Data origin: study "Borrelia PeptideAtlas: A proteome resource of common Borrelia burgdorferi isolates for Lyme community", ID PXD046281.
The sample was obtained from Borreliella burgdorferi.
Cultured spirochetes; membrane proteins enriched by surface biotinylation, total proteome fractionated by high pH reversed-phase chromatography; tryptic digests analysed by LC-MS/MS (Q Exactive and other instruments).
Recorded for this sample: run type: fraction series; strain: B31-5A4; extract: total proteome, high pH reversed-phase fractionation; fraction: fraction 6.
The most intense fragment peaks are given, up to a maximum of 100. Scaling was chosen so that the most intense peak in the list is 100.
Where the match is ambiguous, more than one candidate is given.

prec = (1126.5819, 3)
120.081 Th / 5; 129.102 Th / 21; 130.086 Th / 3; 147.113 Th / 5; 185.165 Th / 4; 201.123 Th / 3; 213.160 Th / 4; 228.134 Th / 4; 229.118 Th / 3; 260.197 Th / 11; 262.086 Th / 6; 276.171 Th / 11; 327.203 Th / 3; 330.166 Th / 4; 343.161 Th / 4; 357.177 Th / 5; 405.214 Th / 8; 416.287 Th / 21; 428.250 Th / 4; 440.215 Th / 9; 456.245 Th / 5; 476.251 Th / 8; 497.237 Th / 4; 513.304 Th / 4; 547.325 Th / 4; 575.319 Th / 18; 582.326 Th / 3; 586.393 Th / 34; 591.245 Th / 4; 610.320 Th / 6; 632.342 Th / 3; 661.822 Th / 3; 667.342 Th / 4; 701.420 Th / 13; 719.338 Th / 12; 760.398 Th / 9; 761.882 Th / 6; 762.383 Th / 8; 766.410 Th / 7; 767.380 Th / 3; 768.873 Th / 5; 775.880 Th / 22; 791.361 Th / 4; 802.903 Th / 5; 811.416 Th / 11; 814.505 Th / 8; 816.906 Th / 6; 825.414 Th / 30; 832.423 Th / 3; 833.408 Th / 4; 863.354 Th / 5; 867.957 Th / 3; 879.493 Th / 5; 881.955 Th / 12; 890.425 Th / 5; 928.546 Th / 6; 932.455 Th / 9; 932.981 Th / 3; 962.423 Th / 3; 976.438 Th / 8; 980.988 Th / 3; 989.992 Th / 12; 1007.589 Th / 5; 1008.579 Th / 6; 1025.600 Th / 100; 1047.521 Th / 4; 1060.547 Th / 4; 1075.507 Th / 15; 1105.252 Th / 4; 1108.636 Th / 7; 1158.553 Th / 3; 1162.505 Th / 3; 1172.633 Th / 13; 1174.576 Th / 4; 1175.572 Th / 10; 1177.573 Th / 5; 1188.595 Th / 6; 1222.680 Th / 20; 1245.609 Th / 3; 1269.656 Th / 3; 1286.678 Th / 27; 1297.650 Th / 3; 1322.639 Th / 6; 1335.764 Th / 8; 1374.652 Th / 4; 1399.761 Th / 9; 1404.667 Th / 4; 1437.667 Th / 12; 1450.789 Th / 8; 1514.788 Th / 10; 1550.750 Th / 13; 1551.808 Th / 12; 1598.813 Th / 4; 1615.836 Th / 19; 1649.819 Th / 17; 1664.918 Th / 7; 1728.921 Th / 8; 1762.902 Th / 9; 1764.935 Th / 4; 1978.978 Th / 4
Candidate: FKEAVGQGDKDFDLVITDINM[Oxidation]PNLDGIGVIK [99%]
Formula: C150H241N37O49S | Error: +0.4 ppm | Residues the ladder does not order: F1-K2, G8-D9, G26-I27, G28-V29
Identified fragments: [(1025.600, "y10"), (586.393, "y6"), (825.414, "b15^2+"), (1286.678, "y12"), (775.880, "b14^2+"), (416.287, "y4"), (129.102, "y1-18"), (1222.680, "y12-64"), (1615.836, "y15"), (575.319, "b5"), (1649.819, "b15"), (1172.633, "y11"), (1550.750, "b14"), (701.420, "y7"), (989.992, "b18^2+"), (719.338, "b13^2+"), (881.955, "b16^2+"), (1437.667, "b13"), (276.171, "b2"), (260.197, "y2"), (1514.788, "y14"), (1175.572, "b11"), (760.398, "b7"), (440.215, "int PNLD"), (932.455, "b9"), (1399.761, "y13"), (1762.902, "b16"), (476.251, "b4"), (405.214, "b3"), (1450.789, "y14-64"), (814.505, "y8"), (1335.764, "y13-64"), (1728.921, "y16"), (1108.636, "y11-64"), (1664.918, "y16-64"), (262.086, "int NM[Oxidation]"), (816.906, "b15-17^2+"), (928.546, "y9"), (1008.579, "y10-17"), (1322.639, "b12"), (610.320, "int PNLDGI"), (120.081, "immonium F"), (357.177, "int EAVG"), (147.113, "y1"), (1007.589, "y10-18"), (330.166, "int ITD"), (497.237, "int PNLDG"), (343.161, "int DIN"), (213.160, "int LV"), (513.304, "y10^2+"), (428.250, "int KEAV"), (185.165, "int LV-28"), (1598.813, "y15-17"), (1978.978, "b18"), (547.325, "a5"), (1060.547, "b10"), (1105.252, "prec-64^3+"), (228.134, "int IN"), (980.988, "b18-18^2+"), (1269.656, "y12-17"), (201.123, "int DL-28"), (229.118, "int DL"), (327.203, "int GIGV"), (1158.553, "b11-17"), (130.086, "y1-17"), (661.822, "b12^2+"), (632.342, "b6")]